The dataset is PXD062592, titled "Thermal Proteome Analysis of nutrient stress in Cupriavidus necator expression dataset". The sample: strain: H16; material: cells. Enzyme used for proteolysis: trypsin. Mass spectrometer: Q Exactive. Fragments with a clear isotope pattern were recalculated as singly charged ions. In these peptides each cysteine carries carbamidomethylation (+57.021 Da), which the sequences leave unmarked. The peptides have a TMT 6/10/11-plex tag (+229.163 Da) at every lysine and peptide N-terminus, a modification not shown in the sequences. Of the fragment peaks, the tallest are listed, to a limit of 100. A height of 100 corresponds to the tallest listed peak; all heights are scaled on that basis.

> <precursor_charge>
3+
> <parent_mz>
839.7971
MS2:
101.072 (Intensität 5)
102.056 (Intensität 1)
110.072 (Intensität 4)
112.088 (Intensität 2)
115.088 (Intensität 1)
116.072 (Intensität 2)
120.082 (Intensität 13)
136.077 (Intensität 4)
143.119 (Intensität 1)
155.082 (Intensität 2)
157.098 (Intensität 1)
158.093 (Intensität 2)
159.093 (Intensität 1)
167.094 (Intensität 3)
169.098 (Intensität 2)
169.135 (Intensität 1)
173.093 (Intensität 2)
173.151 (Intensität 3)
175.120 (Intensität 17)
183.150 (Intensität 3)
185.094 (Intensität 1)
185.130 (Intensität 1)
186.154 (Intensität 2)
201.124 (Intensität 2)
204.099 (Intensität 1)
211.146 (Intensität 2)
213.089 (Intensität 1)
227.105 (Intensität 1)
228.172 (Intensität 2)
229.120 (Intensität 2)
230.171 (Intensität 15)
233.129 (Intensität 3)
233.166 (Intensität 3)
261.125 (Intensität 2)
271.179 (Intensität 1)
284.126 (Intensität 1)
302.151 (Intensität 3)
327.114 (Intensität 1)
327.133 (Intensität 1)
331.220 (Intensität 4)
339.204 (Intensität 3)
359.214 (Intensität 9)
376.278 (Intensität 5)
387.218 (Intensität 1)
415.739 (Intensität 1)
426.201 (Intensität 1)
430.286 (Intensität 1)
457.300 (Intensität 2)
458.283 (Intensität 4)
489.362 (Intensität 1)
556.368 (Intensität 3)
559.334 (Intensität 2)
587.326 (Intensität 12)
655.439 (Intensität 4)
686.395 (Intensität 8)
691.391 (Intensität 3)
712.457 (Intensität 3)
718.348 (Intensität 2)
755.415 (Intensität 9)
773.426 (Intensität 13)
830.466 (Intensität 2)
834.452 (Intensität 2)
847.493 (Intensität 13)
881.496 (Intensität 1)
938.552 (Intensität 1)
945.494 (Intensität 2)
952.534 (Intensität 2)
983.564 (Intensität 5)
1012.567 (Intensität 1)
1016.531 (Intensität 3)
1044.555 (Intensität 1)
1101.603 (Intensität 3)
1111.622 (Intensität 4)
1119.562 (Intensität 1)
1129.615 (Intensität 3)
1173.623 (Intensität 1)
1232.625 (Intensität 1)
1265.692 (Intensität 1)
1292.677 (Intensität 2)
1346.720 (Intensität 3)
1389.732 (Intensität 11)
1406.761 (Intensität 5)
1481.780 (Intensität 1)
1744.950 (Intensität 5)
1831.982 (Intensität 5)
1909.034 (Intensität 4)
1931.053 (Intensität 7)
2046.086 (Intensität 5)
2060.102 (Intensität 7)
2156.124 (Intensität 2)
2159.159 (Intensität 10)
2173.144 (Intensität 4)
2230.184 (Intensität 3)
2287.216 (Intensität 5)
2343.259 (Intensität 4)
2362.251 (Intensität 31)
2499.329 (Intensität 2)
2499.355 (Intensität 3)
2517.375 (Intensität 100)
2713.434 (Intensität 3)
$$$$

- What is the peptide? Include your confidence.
  EVEVSPLQPYLADRFNAALR (0.99)

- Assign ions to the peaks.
  175.12: y1
691.39: y6
847.49: y7
1406.76: y12
1744.95: y15
1831.98: y16
1931.05: y17
2060.10: y18
359.21: b1
458.28: b2
587.33: b3
686.40: b4
773.43: b5
983.56: b7
1111.62: b8
1044.56: b16^2+
2159.16: b17
2230.18: b18
2343.26: b19
158.09: y1-NH3
271.18: y2-NH3
830.47: y7-NH3
415.74: y7-NH3^2+
945.49: y8-NH3
1016.53: y9-NH3
1129.62: y10-NH3
1292.68: y11-NH3
1389.73: y12-NH3
755.42: b5-H2O
331.22: a1
559.33: a3
2517.38: prec
157.10: SP-CO internal
183.15: PL-CO internal
185.09: SP internal
185.13: LA internal
201.12: VE-CO internal
211.15: PL internal
229.12: VE internal
233.13: PY-CO internal
261.13: PY internal
339.20: PLQ internal
101.07: immonium Q
102.06: immonium E
112.09: immonium R-NH3
120.08: immonium F
136.08: immonium Y
230.17: whole tag

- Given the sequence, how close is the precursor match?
  Error in ppm: +4.2 (calculated m/z 839.7936).